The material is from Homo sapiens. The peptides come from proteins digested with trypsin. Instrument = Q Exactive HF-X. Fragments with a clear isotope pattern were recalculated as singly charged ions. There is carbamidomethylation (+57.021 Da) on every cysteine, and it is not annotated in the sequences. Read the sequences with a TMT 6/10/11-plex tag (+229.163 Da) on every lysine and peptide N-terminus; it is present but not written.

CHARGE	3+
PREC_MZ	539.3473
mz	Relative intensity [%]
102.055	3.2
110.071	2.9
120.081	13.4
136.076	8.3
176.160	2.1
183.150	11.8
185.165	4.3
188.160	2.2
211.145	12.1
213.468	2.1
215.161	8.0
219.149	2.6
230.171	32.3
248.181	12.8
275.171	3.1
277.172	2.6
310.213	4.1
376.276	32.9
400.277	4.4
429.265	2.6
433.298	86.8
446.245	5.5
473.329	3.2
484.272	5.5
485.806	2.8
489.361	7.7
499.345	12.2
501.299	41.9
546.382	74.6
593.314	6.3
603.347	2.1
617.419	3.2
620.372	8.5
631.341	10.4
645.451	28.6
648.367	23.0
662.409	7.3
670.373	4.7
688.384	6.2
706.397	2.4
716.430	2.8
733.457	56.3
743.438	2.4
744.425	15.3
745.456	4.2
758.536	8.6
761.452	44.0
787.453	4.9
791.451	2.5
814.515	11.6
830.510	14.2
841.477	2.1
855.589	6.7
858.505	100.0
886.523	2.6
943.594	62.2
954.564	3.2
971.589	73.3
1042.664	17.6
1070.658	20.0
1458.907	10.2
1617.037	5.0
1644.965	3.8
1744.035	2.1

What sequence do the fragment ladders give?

The precursor at m/z 539.3473, charge 3+, has a neutral mass of 1615.020 Da.

Here is the y series, read from the C-terminus and starting from water plus a proton (19.018):
y1 376.276: +357.258 = K(+229.16)
y2 433.298: +57.022 = G
y3 546.382: +113.084 = L/I
y4 645.451: +99.069 = V
y5 758.536: +113.085 = L/I
y6 855.589: +97.053 = P
End of the y ladder to MH+: 760.44 = a gap, left open

b-ion ladder, read starting at the N-terminus, from a single proton (1.007):
b2 501.299: +500.292 = a gap that could be D + R, after taking off the terminal +229.16
b3 648.367: +147.068 = F
b4 761.452: +113.085 = L/I
b5 858.505: +97.053 = P
b6 971.589: +113.084 = L/I
b7 1070.658: +99.069 = V
Mass difference, last b ion to MH+ minus H2O: 527.36 = a gap, left open

What the steps support is [500.292]FLPLVLGK; they leave the rest open. Mass does not tell L from I, so L stands for either.

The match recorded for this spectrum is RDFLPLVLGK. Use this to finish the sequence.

500.292: [TMT6plex]-RD, 500.291 by calculation
The peptide's calculated mass is 1615.023 Da.

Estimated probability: 0.99
What each peak is: y1 at 376.276, y2 at 433.298, y3 at 546.382, y4 at 645.451, y5 at 758.536, y6 at 855.589, b2 at 501.299, b3 at 648.367, b4 at 761.452, b5 at 858.505, b6 at 971.589, b7 at 1070.658, b2-NH3 at 484.272, b3-NH3 at 631.341, b4-H2O at 743.438, b4-NH3 at 744.425, b5-NH3 at 841.477, b6-NH3 at 954.564, a3 at 620.372, a4 at 733.457, a5 at 830.510, a6 at 943.594, a7 at 1042.664, internal LP-CO at 183.150, internal LP at 211.145, internal PLV at 310.213, imm. F at 120.081, intact tag at 230.171